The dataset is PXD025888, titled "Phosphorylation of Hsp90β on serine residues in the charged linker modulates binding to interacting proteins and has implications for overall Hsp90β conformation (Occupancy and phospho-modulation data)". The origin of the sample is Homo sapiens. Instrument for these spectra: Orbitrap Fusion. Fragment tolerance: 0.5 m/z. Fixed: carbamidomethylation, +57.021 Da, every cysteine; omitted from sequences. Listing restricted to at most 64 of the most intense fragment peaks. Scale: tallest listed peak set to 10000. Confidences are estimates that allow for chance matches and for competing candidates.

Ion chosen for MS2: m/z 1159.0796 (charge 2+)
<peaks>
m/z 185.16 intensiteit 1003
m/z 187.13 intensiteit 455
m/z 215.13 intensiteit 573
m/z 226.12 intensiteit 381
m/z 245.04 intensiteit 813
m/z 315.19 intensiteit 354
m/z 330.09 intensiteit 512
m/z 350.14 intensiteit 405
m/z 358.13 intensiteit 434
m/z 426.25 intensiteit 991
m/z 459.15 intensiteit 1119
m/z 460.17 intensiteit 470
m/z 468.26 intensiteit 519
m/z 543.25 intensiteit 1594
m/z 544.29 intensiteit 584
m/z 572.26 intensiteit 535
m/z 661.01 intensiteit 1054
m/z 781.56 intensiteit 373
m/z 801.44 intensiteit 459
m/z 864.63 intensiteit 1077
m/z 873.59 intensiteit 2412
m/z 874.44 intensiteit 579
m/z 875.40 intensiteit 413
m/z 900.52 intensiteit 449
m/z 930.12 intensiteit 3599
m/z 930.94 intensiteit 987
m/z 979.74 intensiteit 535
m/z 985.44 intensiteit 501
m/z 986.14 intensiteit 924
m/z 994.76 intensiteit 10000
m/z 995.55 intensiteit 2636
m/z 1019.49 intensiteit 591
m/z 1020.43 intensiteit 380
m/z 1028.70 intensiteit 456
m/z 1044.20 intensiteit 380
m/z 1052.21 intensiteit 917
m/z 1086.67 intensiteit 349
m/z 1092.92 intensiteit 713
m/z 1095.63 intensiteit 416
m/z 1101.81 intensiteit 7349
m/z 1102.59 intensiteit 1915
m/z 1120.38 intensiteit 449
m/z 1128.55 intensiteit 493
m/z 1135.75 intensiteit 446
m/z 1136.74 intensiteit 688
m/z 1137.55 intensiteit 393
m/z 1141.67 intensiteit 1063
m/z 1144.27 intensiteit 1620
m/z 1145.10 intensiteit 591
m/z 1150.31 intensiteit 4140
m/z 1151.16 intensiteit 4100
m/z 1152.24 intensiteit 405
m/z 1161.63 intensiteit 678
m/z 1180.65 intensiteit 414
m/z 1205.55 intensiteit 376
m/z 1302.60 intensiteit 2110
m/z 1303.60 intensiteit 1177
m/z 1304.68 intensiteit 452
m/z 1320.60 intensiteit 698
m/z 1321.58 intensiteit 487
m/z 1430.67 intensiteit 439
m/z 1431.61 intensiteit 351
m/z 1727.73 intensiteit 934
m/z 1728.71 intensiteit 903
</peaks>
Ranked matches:
#1 DVDELPSLQPSVGSPSR[+10.0083]PSSSR[+10.0083] (confidence 0.99)
PTMs: a heavy SILAC label on R17 and a heavy SILAC label on R22 | Molecular formula: C83[13C]12H157N21[15N]8O37 | Monoisotopic mass: 2316.1461 Da | Explained intensity: 61% | Protein's organism: Homo sapiens | Order not fixed by the main ion series: P6-S7, L8-Q9, P10-S11, V12-R17, P18-S21
Peak labels:
- 994.76: y(19)++
- 1101.81: y(21)++
- 1150.31: prec-H2O++
- 930.12: y(18)++
- 873.59: y(17)++
- 1302.60: y(13)-H2O
- 543.25: y(5)
- 1303.60: y(13)-H2O isotope
- 459.15: b(4)
- 864.63: y(17)-H2O++
- 661.01: y(13)++
- 185.16: y(1)
- 1727.73: y(17)-H2O
- 1052.21: y(20)++
- 1728.71: y(17)-H2O isotope
- 1136.74: y(11)
- 1019.49: y(10)-H2O
- 215.13: b(2)
- 572.26: b(5)
- 330.09: b(3)
- 460.17: b(4) isotope
- 187.13: a(2)
- 1430.67: y(14)-H2O
- 1137.55: y(11) isotope
- 1205.55: y(12)-H2O
- 781.56: y(15)++